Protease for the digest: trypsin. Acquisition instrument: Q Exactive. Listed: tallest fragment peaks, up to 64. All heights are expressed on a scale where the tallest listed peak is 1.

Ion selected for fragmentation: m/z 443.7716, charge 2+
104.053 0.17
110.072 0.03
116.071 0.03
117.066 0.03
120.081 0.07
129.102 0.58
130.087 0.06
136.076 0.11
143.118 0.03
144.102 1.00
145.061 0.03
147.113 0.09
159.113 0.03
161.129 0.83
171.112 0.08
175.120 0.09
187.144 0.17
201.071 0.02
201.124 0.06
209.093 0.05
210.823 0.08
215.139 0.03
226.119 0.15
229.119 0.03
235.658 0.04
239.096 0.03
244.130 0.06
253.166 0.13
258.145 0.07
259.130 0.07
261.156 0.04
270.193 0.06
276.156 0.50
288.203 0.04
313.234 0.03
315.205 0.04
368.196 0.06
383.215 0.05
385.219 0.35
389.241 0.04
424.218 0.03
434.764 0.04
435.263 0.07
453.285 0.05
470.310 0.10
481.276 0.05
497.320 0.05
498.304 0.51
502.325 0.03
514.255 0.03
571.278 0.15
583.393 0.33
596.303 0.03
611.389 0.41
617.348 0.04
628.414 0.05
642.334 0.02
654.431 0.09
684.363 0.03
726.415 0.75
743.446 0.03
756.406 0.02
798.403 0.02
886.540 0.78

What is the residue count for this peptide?
Peptide length = 7 residues.

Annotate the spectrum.
129.102 y1-H2O+, 130.087 y1-NH3+, 147.113 y1+, 253.166 b2-NH3+, 258.145 y2-H2O+, 259.130 y2-NH3+, 270.193 b2+, 276.156 y2+, 368.196 b3-NH3+, 385.219 b3+, 389.241 y3+, 434.764 precursor-H2O++, 435.263 precursor-NH3++, 470.310 a4+, 481.276 b4-NH3+, 498.304 b4+, 502.325 y4+, 583.393 a5+, 611.389 b5+, 617.348 y5+, 886.540 precursor+

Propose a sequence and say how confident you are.
LRDLLEK
Conf.: near certain

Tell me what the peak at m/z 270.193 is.
Assignment for m/z 270.193: b2+, i.e. the first 2 residues (LR), charge 1+.

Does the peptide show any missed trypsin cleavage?
1, namely after R2.